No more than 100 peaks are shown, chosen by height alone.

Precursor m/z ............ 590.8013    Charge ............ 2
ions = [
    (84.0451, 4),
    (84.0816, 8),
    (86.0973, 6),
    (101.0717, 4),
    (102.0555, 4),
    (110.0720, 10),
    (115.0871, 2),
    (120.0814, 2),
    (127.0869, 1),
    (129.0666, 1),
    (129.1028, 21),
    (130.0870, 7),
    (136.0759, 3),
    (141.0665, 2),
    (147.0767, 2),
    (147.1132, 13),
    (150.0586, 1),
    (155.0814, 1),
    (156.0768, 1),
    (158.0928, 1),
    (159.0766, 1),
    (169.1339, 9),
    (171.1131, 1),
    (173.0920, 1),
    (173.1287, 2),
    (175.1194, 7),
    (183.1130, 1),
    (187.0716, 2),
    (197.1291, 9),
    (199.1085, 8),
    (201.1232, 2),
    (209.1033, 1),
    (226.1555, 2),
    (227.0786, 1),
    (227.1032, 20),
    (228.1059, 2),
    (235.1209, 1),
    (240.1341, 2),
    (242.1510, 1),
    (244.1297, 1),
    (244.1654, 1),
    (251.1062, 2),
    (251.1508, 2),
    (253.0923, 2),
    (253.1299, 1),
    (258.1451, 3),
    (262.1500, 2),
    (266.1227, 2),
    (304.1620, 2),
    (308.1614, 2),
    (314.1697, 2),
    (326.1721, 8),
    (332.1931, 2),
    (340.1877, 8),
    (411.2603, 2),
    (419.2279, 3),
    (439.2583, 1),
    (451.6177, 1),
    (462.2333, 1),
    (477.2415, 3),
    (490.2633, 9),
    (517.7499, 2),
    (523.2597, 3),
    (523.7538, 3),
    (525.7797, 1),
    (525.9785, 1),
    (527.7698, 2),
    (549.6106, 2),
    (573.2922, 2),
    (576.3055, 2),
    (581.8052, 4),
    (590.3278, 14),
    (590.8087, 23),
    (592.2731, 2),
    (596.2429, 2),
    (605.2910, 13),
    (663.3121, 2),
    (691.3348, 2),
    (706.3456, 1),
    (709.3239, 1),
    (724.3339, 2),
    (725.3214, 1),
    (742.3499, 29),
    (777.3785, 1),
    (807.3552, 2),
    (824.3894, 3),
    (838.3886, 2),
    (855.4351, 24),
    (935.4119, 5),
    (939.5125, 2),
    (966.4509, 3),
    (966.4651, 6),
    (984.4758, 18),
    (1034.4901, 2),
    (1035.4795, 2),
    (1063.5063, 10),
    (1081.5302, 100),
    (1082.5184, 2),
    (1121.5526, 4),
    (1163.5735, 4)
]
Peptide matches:
1. VPELHDASGQK 99%
PTMs: none
Calculated monoisotopic mass: 1179.5884 Da
Error: -0.3 ppm
Matched intensity: 71%
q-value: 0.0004
Source protein: Pyruvate carboxylase (SMACR_05967, A0A8S8ZUM7)
Protein positions: 493-503
Taxon: Sordaria macrospora
Cleavage: one end was not made by the enzyme
Residues whose order the peaks leave open: G9-Q10
Identified fragments:
1081.5302 → y10
742.3499 → y7
855.4351 → y8
129.1028 → y1-H2O
227.1032 → int. PE
984.4758 → y9
147.1132 → y1
605.2910 → y6
110.0720 → imm H
490.2633 → y5
169.1339 → a2
197.1291 → b2
84.0816 → imm K-NH3
326.1721 → b3
340.1877 → int. PEL
199.1085 → int. PE-CO
130.0870 → y1-NH3
966.4651 → y9-H2O
86.0973 → imm L/I
84.0451 → imm E-H2O
101.0717 → imm Q
102.0555 → imm E
419.2279 → y4
258.1451 → y2-NH3
592.2731 → int. PELHD
332.1931 → y3
187.0716 → int. DA
411.2603 → a4
228.1059 → int. PE isotope
724.3339 → y7-H2O
663.3121 → int. PELHDA
253.0923 → int. HD
1034.4901 → b10
251.1508 → int. LH
141.0665 → int. AS-H2O
308.1614 → b3-H2O
517.7499 → b10++
725.3214 → y7-NH3
439.2583 → b4
159.0766 → int. AS

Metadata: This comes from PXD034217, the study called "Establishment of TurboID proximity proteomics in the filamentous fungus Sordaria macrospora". Species: Sordaria macrospora. Sample conditions: material: mycelium; medium: Sordaria Westergaard's medium with 50 nM biotin and 40 mg/L arginine; time: 4 days growth; treatment: biotin boost 10 µM, 30 min; extract: biotin affinity purification (Strep-Tactin). Digestion: trypsin. Spectra from Q Exactive HF. These are deconvoluted peaks, so an ion of higher charge, the precursor included, can appear at its 1+ m/z.